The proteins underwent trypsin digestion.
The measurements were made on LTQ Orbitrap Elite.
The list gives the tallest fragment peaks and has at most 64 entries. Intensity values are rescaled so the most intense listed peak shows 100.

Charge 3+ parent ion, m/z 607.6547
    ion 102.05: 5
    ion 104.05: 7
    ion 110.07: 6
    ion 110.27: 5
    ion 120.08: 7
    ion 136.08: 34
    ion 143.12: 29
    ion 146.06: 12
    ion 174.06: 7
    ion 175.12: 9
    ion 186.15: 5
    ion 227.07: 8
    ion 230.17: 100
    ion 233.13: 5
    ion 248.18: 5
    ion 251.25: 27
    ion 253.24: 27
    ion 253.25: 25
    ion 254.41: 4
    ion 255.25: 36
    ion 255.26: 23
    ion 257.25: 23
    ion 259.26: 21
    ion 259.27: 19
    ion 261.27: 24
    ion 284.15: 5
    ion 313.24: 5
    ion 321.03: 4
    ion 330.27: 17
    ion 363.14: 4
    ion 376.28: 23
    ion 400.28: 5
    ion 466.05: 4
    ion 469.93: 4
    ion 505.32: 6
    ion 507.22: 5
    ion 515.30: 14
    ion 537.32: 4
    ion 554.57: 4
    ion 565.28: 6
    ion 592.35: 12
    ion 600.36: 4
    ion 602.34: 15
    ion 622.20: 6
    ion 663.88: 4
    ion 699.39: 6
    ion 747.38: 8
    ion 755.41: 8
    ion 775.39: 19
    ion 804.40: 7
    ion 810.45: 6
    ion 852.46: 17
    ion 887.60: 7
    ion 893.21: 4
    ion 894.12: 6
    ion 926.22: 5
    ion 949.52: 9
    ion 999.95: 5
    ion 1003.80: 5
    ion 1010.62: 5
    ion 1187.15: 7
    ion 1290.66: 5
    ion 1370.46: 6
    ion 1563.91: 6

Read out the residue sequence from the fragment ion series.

The neutral mass of the precursor (m/z 607.6547, 3+) is 1819.942 Da.

y ladder, read from the C-terminal end, beginning with water plus a proton (19.018):
y1 376.28: +357.26 = K(+229.16)
y2 505.32: +129.04 = E
y3 592.35: +87.03 = S
y4 755.41: +163.06 = Y
y5 852.46: +97.05 = P
y6 949.52: +97.06 = P
Last y -> MH+ (whole peptide): 871.43 = a gap (residues unknown)

b ladder, starting at 1.007 for a proton, read from the N-terminus:
b1 174.06: +173.05 = M with the terminal +42.01
b? 775.39: +601.33 = a gap (residues unknown)

Across the two ladders, b 775.39 to the complement of y 949.52: 97.05 = P

Reading, N- to C-terminus: (+42.01)-M[601.33]PPPYSEK(+229.16) (unresolved stretches are given as masses).

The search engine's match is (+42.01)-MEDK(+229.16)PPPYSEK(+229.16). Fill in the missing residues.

EDK(+229.16) weighs 601.327, for the gap of 601.33.
Its calculated mass is 1819.943 Da, and the precursor gives 1819.942.

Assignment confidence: 99%
Labelled peaks: 102.05 (Imm-E) | 104.05 (Imm-M) | 136.08 (Imm-Y) | 146.06 (a1) | 174.06 (b1) | 230.17 (intact tag) | 376.28 (y1) | 505.32 (y2) | 592.35 (y3) | 602.34 (internal-EDK(+229.16)) | 699.39 (internal-EDK(+229.16)P) | 747.38 (a4) | 755.41 (y4) | 775.39 (b4) | 852.46 (y5) | 949.52 (y6)